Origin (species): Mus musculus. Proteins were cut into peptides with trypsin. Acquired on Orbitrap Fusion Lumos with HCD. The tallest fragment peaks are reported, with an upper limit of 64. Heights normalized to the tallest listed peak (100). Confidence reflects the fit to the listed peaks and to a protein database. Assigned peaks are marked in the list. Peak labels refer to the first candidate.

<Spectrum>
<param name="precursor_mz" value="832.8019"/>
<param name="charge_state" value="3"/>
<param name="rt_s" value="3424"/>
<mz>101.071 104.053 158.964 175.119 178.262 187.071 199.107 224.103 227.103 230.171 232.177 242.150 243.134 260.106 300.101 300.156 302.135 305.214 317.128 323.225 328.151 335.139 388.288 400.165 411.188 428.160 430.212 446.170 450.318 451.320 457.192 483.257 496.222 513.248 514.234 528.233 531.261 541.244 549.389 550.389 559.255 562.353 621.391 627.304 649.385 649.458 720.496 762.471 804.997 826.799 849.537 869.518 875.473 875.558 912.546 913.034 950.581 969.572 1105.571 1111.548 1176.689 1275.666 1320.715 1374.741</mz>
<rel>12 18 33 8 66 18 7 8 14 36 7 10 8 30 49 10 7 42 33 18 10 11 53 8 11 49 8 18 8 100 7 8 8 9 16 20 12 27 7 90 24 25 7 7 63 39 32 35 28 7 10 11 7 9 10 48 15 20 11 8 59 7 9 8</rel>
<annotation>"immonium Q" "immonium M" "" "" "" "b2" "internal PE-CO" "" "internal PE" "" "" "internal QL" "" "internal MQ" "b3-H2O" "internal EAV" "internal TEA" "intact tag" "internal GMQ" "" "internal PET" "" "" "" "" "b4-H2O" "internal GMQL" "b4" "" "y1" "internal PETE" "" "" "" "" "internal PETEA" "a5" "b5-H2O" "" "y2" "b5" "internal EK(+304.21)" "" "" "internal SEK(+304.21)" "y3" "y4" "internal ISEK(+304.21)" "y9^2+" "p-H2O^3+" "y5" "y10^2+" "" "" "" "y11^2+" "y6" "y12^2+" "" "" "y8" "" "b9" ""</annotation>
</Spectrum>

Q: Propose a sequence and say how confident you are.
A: EGMQLISEK(+304.21)PETEAVVK(+304.21) (0.99)

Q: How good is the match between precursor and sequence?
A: Theoretical m/z 832.8007; mass error +1.5 ppm.

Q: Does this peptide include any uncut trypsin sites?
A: None present.

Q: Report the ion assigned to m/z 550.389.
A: The m/z 550.389 peak is y2, meaning the last 2 residues (VK), charge 1+.

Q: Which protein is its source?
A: Spectrin beta chain, non-erythrocytic 1 (Sptbn1, Q62261), residues 1336 to 1352.